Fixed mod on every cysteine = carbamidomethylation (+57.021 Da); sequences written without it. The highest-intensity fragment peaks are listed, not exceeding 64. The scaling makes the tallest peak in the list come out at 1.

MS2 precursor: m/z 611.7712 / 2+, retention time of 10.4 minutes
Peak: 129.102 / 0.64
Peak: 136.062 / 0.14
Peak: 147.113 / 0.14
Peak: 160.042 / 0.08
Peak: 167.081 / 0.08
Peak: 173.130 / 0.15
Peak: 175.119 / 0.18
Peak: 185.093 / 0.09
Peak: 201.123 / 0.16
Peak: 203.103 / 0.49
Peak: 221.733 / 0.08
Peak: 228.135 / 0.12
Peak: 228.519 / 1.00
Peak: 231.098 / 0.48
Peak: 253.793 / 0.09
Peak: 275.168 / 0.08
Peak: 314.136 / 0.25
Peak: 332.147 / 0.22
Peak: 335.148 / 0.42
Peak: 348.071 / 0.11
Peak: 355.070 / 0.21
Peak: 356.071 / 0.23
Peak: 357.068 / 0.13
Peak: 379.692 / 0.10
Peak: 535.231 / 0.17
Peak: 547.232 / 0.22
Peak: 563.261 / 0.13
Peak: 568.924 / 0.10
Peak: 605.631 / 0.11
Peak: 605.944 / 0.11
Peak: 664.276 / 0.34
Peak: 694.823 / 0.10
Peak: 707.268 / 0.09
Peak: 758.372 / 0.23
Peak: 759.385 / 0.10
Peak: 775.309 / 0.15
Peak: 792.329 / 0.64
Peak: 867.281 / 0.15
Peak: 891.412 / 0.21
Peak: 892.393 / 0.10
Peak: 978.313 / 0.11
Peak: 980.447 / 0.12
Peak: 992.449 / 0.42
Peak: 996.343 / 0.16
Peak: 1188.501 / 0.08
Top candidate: TETVQEACER (confidence 0.99)
Mods: only the fixed ones
Chemical formula: C47H79N15O21S
Monoisotopic mass: 1221.5296 Da
Precursor error: -1.4 ppm
Cleavages seen: 6 of 9
Organism: Homo sapiens
Measured neutral mass: 1221.528 Da
Ion assignments: y1 = 175.119, y4 = 535.231, y5 = 664.276, y6 = 792.329, y7 = 891.412, y8 = 992.449, b2 = 231.098, b3 = 332.147, y6-NH3 = 775.309, b3-H2O = 314.136, a2 = 203.103

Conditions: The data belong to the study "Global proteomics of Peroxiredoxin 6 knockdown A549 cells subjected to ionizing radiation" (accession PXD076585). Derived from Homo sapiens. Conditions of this sample: strain: A549; material: cells. The protease used was trypsin. Instrument used: Orbitrap Exploris 480. Fragmentation used: HCD.